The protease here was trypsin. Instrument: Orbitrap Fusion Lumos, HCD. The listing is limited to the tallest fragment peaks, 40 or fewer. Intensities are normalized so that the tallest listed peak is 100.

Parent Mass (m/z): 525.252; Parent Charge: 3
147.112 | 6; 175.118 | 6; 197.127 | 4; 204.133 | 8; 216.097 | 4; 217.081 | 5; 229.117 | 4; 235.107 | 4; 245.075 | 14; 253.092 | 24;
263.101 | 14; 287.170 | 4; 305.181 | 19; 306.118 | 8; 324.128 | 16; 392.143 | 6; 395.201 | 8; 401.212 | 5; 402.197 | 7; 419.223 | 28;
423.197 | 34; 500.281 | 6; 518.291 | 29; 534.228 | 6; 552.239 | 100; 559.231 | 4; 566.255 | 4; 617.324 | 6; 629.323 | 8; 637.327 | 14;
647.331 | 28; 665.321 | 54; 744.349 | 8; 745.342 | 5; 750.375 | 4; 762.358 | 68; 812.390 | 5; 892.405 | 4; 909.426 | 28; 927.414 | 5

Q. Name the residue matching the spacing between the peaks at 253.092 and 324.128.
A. Observed difference: 71.036. Matching residue: alanine (A). Residue mass: 71.037.

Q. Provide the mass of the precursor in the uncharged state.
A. With 1.00728 as the proton mass, (m/z − 1.00728) × 3 = 1572.734 Da.

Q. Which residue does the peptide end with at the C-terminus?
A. K, that is, lysine.

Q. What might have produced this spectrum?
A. HN(deam)AVEIFDEVNTGK
How sure: 98%

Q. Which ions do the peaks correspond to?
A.
* 147.112 = y1 +K
* 204.133 = y2 +G
* 305.181 = y3 +T
* 419.223 = y4 +N
* 518.291 = y5 +V
* 647.331 = y6 +E
* 762.358 = y7 +D
* 909.426 = y8 +F
* 253.092 = b2 +HN(deam)
* 324.128 = b3 +A
* 423.197 = b4 +V
* 552.239 = b5 +E
* 665.321 = b6 +I
* 812.390 = b7 +F
* 927.414 = b8 +D
* 287.170 = y3-H2O
* 401.212 = y4-H2O
* 402.197 = y4-NH3
* 500.281 = y5-H2O
* 629.323 = y6-H2O
* 744.349 = y7-H2O
* 892.405 = y8-NH3
* 306.118 = b3-H2O
* 534.228 = b5-H2O
* 395.201 = a4
* 637.327 = a6
* 216.097 = int. NT
* 217.081 = int. DE-CO
* 229.117 = int. VE
* 235.107 = int. FD-CO
* 245.075 = int. DE
* 263.101 = int. FD
* 392.143 = int. FDE

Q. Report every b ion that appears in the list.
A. b2, b3, b4, b5, b6, b7 and b8.

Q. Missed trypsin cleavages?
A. No, none.

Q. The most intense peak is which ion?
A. The peak at m/z 552.239 is assigned to b5, which represents the first 5 residues (HNAVE), charge 1+.